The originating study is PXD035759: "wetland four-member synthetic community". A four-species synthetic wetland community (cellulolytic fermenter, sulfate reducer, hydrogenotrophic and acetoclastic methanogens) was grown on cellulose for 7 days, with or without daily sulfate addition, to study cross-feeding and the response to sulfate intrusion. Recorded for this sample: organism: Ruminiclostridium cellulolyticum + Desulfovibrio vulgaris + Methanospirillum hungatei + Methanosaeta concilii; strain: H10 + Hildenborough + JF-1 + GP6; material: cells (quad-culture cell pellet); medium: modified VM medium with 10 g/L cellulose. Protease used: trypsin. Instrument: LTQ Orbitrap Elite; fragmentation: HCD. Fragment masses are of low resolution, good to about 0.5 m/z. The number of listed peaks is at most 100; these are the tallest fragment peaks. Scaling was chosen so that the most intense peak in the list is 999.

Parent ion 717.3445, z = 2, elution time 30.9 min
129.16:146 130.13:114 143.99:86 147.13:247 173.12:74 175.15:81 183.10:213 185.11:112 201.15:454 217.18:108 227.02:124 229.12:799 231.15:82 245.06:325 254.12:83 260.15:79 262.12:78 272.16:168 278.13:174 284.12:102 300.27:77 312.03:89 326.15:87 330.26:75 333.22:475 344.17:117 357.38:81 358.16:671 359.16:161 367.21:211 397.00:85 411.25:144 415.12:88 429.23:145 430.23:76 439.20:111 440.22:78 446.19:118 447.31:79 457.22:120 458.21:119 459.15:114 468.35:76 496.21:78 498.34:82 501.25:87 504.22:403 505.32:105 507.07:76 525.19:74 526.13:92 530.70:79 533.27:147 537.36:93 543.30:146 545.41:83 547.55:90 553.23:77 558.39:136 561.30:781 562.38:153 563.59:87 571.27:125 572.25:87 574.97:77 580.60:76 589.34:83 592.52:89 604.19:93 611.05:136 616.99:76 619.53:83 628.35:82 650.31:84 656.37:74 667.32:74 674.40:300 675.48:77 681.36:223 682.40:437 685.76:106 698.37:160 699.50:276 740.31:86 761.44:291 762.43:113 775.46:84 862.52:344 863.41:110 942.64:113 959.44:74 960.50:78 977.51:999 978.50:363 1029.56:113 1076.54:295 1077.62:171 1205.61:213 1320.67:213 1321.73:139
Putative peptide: LDEVDTSLGPEMK, probability 99%
PTMs: none; Elemental formula: C60H100N14O24S; Calculated mass: 1432.6756 Da; Share of listed intensity explained: 53%; Bonds covered: 11 of 12; Protein match: Carbamoyl phosphate synthase large chain (carB, B8I773); Position in protein: 896-908; Protein's organism: Ruminiclostridium cellulolyticum
Fragment matches:
m/z 129.16: y1-H2O
m/z 147.13: y1
m/z 201.15: a2
m/z 229.12: b2
m/z 260.15: y2-H2O
m/z 278.13: y2
m/z 330.26: a3
m/z 358.16: b3
m/z 359.16: b3 iso1
m/z 429.23: a4
m/z 439.20: b4-H2O
m/z 457.22: b4
m/z 504.22: y4
m/z 505.32: y4 iso1
m/z 543.30: y5-H2O
m/z 561.30: y5
m/z 562.38: y5 iso1
m/z 572.25: b5
m/z 656.37: y6-H2O
m/z 674.40: y6
m/z 675.48: y6 iso1
m/z 761.44: y7
m/z 762.43: y7 iso1
m/z 862.52: y8
m/z 863.41: y8 iso1
m/z 959.44: y9-H2O
m/z 960.50: y9-NH3
m/z 977.51: y9
m/z 978.50: y9 iso1
m/z 1076.54: y10
m/z 1077.62: y10 iso1
m/z 1205.61: y11
m/z 1320.67: y12
m/z 1321.73: y12 iso1